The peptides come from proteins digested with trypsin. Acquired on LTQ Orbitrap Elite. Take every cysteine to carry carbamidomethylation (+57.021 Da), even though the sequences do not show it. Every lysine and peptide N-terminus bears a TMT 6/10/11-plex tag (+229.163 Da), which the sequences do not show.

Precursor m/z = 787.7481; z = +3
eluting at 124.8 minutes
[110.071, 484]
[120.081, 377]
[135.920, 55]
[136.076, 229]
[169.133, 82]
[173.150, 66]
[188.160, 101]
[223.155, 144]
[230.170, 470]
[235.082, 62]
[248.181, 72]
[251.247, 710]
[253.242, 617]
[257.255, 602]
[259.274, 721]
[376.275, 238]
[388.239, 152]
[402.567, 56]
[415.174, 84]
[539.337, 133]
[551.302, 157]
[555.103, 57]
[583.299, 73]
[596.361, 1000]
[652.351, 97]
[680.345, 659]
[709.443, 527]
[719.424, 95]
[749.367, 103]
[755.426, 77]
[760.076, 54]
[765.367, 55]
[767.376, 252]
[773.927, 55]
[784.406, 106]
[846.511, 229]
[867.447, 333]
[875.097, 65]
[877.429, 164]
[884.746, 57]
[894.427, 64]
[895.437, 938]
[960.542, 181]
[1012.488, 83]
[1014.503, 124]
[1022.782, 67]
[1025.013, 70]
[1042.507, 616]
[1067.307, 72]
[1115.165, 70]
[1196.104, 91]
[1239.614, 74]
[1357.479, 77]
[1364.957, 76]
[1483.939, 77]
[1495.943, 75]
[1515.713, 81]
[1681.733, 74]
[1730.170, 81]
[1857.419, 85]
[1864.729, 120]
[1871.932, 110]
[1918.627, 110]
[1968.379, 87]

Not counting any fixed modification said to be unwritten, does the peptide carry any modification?
Modifications to report: none.

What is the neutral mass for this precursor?
Taking the proton mass 1.00728 off the m/z and then multiplying by 3 gives 2360.222 Da.

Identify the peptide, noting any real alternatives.
SAYESQFPVYNHIGYK
Estimated probability: 99%

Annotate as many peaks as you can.
| m/z | ion |
|---|---|
| 376.275 | y1 |
| 539.337 | y2 |
| 596.361 | y3 |
| 709.443 | y4 |
| 846.511 | y5 |
| 960.542 | y6 |
| 388.239 | b2 |
| 551.302 | b3 |
| 680.345 | b4 |
| 767.376 | b5 |
| 895.437 | b6 |
| 1042.507 | b7 |
| 1014.503 | y15-NH3++ |
| 749.367 | b5-H2O |
| 877.429 | b6-H2O |
| 652.351 | a4 |
| 415.174 | internal YNH |
| 110.071 | imm H |
| 120.081 | imm F |
| 136.076 | imm Y |
| 230.170 | whole tag |

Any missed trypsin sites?
No site was missed.

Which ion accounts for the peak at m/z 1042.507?
m/z 1042.507 is identified as b7, representing the first 7 residues (SAYESQF), charge 1+.

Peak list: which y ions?
y1, y2, y3, y4, y5 and y6.

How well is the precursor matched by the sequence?
Calculation gives m/z 787.7475, hence an error of +0.8 ppm.